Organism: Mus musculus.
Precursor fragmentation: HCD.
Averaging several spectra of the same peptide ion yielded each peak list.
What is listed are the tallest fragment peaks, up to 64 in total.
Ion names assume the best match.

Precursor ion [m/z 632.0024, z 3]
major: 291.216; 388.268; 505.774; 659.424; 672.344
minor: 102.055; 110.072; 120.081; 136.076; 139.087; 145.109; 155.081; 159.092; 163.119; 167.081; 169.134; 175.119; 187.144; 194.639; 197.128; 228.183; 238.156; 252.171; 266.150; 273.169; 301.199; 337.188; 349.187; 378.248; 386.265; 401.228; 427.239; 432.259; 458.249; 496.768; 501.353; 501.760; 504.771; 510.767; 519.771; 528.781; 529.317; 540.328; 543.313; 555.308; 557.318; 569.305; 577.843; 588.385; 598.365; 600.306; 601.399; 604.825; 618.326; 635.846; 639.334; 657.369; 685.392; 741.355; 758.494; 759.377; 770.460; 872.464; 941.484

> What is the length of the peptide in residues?
Peptide length = 15 residues.

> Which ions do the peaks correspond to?
145.109 -> intact tag | 169.134 -> internal-PV-CO | 194.639 -> y2²⁺ | 197.128 -> internal-PV | 273.169 -> b1 | 291.216 -> y1 | 388.268 -> y2 | 401.228 -> b2 | 458.249 -> b3 | 501.353 -> y3 | 529.317 -> a4 | 557.318 -> b4 | 588.385 -> y4 | 659.424 -> y5 | 672.344 -> b5 | 758.494 -> y6 | 759.377 -> b6 | 872.464 -> b7 | 941.484 -> b8-H3PO4

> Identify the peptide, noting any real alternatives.
[iTRAQ4plex]-QQGVDSLS[Phospho]PVASLPK[iTRAQ4plex]
Assignment confidence: 0.99
Competing matches: nothing close

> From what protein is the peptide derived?
Zinc finger MYM-type protein 2 (Zmym2, Q9CU65), residues 298 to 312; the same sequence is also encoded elsewhere (other genes: 1).

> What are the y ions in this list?
y1, y2, y3, y4, y5 and y6.

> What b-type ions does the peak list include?
b1, b2, b3, b4, b5, b6 and b7.